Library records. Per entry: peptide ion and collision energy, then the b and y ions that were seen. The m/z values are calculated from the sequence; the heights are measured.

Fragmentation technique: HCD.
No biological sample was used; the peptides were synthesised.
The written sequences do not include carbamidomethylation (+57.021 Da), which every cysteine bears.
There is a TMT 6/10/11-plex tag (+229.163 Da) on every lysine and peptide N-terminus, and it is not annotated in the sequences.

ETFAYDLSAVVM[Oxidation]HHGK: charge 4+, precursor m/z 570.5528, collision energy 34
285.682 2 y3++
354.211 7 y4++
359.213 2 b1
376.276 26 y1
404.224 2 y9+++
427.729 7 y5++
433.297 17 y2
441.918 2 y10+++
460.260 6 b2
477.263 16 y6++
526.797 17 y7++
562.316 30 y8++
570.356 100 y3
605.832 53 y9++
607.329 25 b3
662.374 12 y10++
678.366 49 b4
707.415 8 y4
719.887 12 y11++
801.419 3 y12++
841.429 7 b5
854.450 2 y5
956.456 34 b6

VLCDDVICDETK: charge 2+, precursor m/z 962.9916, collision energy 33
329.239 100 b1
376.276 44 y1
442.323 49 b2
477.323 45 y2
602.353 17 b3
606.366 80 y3
717.380 52 b4
721.393 16 y4
832.407 75 b5
881.424 43 y5
931.476 37 b6
994.508 28 y6
1044.560 25 b7
1093.576 32 y7
1204.590 7 b8
1208.603 26 y8
1319.617 29 b9
1323.630 10 y9
1448.660 9 b10
1483.661 16 y10
1549.708 4 b11
1596.745 21 y11

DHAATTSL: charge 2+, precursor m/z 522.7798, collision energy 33
110.071 12 H immonium
132.102 15 y1
219.134 46 y2
312.669 100 b4++
320.182 13 y3
345.197 23 b1
363.193 74 b5++
413.716 26 b6++
457.232 19 b7++
482.256 42 b2
553.293 32 b3
624.330 69 b4
725.378 35 b5
826.426 18 b6

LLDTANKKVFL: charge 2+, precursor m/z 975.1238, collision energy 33
343.254 30 b1
456.338 19 b2
571.365 62 b3
603.902 6 y6++
607.879 5 b7++
639.421 6 y7++
672.413 12 b4
689.945 64 y8++
735.497 13 y4
743.450 7 b5
747.458 8 y9++
786.508 63 b8++
804.000 12 y10++
836.042 100 b9++
857.493 6 b6
909.576 63 b10++
1092.755 5 y5
1206.797 7 y6
1214.751 6 b7
1277.835 6 y7
1378.882 31 y8
1493.909 12 y9

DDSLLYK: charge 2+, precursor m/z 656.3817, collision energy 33
345.197 39 b1
376.276 61 y1
460.224 100 b2
539.339 56 y2
547.256 27 b3
652.423 38 y3
660.340 46 b4
765.507 10 y4
773.424 40 b5
852.539 40 y5
936.488 17 b6
967.566 14 y6

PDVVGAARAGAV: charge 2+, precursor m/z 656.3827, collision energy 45
118.086 10 y1
189.123 8 y2
442.250 100 b2
473.283 6 y5
498.295 6 b8++
541.318 43 b3
544.320 3 y6
615.357 4 y7
640.387 23 b4
672.379 20 y8
697.408 41 b5
768.445 33 b6
771.447 40 y9
839.482 11 b7
870.516 56 y10
985.543 8 y11

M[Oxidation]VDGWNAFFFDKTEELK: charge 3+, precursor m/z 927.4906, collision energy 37
376.276 42 y1
377.206 18 b1
476.274 4 b2
489.360 28 y2
591.301 10 b3
603.379 100 y6++
618.402 18 y3
648.322 3 b4
660.892 8 y7++
734.427 11 y8++
747.445 15 y4
807.961 13 y9++
834.402 3 b5
848.493 19 y5
881.495 8 y10++
917.014 7 y11++
948.445 4 b6
974.035 7 y12++
1019.482 3 b7
1067.075 4 y13++
1095.585 20 y14++
1153.099 4 y15++
1202.633 5 y16++
1205.751 6 y6
1320.777 4 y7
1467.846 4 y8
1614.914 2 y9

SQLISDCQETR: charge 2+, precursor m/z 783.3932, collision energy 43
175.119 72 y1
276.167 98 y2
317.202 61 b1
405.209 6 y3
445.261 100 b2
533.268 6 y4
558.345 77 b3
671.429 29 b4
693.298 55 y5
758.461 7 b5
808.325 4 y6
873.488 20 b6
895.357 9 y7
1008.441 6 y8
1033.519 3 b7
1121.526 3 y9
1161.577 1 b8
1249.584 1 y10
1391.667 2 b10

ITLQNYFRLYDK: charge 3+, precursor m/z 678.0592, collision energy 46
343.254 57 b1
376.276 100 y1
444.302 67 b2
462.279 1 y5++
491.303 26 y2
535.813 2 y6++
557.386 41 b3
633.364 3 b8++
654.366 23 y3
674.367 1 y8++
685.445 29 b4
689.906 1 b9++
738.396 1 y9++
767.450 15 y4
799.488 25 b5
828.951 2 b11++
845.462 2 y11++
962.551 5 b6
1109.619 3 b7

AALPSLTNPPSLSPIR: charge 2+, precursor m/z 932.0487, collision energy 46
175.119 18 y1
301.207 89 b1
372.244 100 b2
385.256 8 y3
472.288 5 y4
485.328 34 b3
582.381 1 b4
585.372 3 y5
669.413 8 b5
672.404 2 y6
769.457 4 y7
782.497 3 b6
866.509 15 y8
883.545 1 b7
980.552 3 y9
997.588 2 b8
1081.600 2 y10
1378.769 4 y13

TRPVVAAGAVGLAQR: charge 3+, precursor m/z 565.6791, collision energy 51
175.119 100 y1
244.163 12 b2++
292.690 8 b3++
303.178 11 y2
331.218 25 b1
342.224 22 b4++
374.215 18 y3
391.758 14 b5++
427.276 28 b6++
462.795 23 b7++
487.319 17 b2
491.306 91 b8++
526.824 45 b9++
544.320 42 y5
576.359 5 b10++
584.372 5 b3
604.859 5 y13++
643.389 12 y6
683.440 6 b4
714.426 5 y7
771.447 14 y8
782.509 6 b5
842.484 11 y9
853.546 6 b6
913.521 14 y10
924.583 3 b7
981.604 18 b8
1012.590 6 y11
1052.641 11 b9
1111.658 2 y12
1208.731 8 b11

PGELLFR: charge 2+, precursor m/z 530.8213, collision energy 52
175.119 64 y1
322.187 8 y2
384.244 25 b2
435.271 4 y3
513.287 100 b3
548.355 7 y4
626.371 12 b4
677.398 1 y5
734.420 3 y6

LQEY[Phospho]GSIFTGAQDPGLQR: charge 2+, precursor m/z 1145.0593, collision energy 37
175.119 8 y1
303.178 2 y2
343.254 11 b1
471.313 9 b2
570.336 100 y5
600.355 7 b3
685.363 1 y6
843.385 3 b4
900.407 1 b5
941.480 2 y9
987.439 3 b6
1042.528 2 y10
1100.523 2 b7
1189.596 2 y11
1247.591 2 b8
1446.734 1 y14
1719.783 3 b13

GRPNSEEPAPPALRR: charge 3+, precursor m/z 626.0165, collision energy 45
175.119 100 y1
222.150 3 b2++
287.192 5 b1
306.701 11 y5++
355.227 23 y6++
435.735 13 b6++
439.272 6 y8++
443.293 7 b2
500.256 32 b7++
548.783 33 b8++
584.301 26 b9++
612.394 12 y5
632.828 7 b10++
709.447 9 y6
870.463 5 b6
877.537 5 y8
999.506 11 b7
1167.596 6 b9